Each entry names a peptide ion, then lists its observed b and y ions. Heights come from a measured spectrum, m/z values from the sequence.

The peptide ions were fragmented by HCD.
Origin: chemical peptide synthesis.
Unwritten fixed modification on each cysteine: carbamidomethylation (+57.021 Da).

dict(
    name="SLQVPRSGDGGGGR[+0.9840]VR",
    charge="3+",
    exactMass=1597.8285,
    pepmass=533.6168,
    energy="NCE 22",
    Mz=[201.123, 301.672, 329.182, 330.183, 428.250, 537.774, 545.315, 586.300, 635.834, 659.358, 699.863],
    rel=[20, 1, 20, 3, 10, 1, 2, 89, 57, 2, 100],
    ann=["b2", "y6(2+)", "b3", "y7(2+)", "b4", "y11(2+)", "y5", "y12(2+)", "y13(2+)", "y7", "y14(2+)"]
)

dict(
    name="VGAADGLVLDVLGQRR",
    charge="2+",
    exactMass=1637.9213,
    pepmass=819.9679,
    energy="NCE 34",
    Mz=[157.097, 175.119, 228.134, 299.171, 331.220, 414.198, 471.220, 478.785, 516.300, 528.320, 584.304, 584.862, 613.372, 629.384, 670.886, 683.372, 706.404, 728.453, 741.923, 770.434, 843.480, 911.483, 956.564, 1055.632, 1225.738, 1340.765, 1464.817, 1482.839],
    rel=[4, 13, 9, 2, 1, 3, 1, 1, 3, 3, 7, 1, 100, 2, 2, 4, 3, 22, 3, 4, 5, 5, 5, 3, 1, 1, 3, 4],
    ann=["b2", "y1", "b3", "b4", "y2", "b5", "b6", "y8(2+)", "y4", "y9(2+)", "b7", "y10(2+)", "y11(2+)", "y5", "y12(2+)", "b8", "y13(2+)", "y6", "y14(2+)", "y15(2+)", "y7", "b10", "y8", "y9", "y11", "y12", "b15", "y14"]
)

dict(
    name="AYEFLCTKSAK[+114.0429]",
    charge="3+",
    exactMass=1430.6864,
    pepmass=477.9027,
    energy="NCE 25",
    Mz=[235.108, 261.156, 324.687, 332.193, 364.150, 404.703, 419.225, 461.245, 511.219, 534.779, 547.320, 599.300, 624.303, 648.367, 680.832, 808.398, 921.482, 1100.508],
    rel=[97, 52, 2, 9, 27, 23, 14, 40, 6, 49, 17, 43, 14, 55, 15, 100, 43, 2],
    ann=["b2", "y1", "y5(2+)", "y2", "b3", "y6(2+)", "y3", "y7(2+)", "b4", "y8(2+)", "y4", "y9(2+)", "b5", "y5", "y10(2+)", "y6", "y7", "b9"]
)

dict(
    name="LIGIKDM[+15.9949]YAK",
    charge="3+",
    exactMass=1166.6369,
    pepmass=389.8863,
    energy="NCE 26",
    Mz=[147.113, 218.150, 227.175, 284.197, 381.213, 386.189, 442.731, 471.242, 527.784, 643.276, 771.371, 941.476],
    rel=[10, 5, 10, 1, 2, 32, 6, 100, 32, 23, 34, 3],
    ann=["y1", "y2", "b2", "b3", "y3", "y6(2+)", "y7(2+)", "y8(2+)", "y9(2+)", "y5", "y6", "y8"]
)

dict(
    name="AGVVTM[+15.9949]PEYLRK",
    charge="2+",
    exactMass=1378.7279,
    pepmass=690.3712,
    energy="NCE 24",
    Mz=[147.113, 228.134, 303.214, 327.203, 428.250, 476.750, 527.273, 575.286, 576.808, 579.361, 626.342, 654.853, 672.339, 708.404, 801.381, 805.457, 952.492, 1053.540, 1152.608],
    rel=[3, 28, 6, 11, 9, 3, 26, 21, 39, 8, 14, 8, 3, 2, 2, 100, 25, 61, 11],
    ann=["y1", "b3", "y2", "b4", "b5", "y7(2+)", "y8(2+)", "b6", "y9(2+)", "y4", "y10(2+)", "y11(2+)", "b7", "y5", "b8", "y6", "y7", "y8", "y9"]
)

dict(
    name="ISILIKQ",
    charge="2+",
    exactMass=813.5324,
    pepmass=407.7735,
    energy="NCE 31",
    Mz=[147.076, 201.123, 275.171, 314.207, 388.255, 427.292, 501.340, 614.424, 701.456],
    rel=[20, 52, 100, 73, 35, 14, 28, 17, 33],
    ann=["y1", "b2", "y2", "b3", "y3", "b4", "y4", "y5", "y6"]
)

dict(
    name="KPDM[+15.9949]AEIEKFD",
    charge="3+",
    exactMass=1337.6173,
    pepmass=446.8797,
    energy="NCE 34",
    Mz=[134.045, 226.155, 244.612, 281.113, 326.171, 341.182, 409.208, 488.217, 538.251, 559.254, 651.335, 688.297, 780.377, 801.381],
    rel=[69, 29, 54, 34, 9, 80, 94, 83, 74, 100, 37, 46, 3, 6],
    ann=["y1", "b2", "b4(2+)", "y2", "y5(2+)", "b3", "y3", "b4", "y4", "b5", "y5", "b6", "y6", "b7"]
)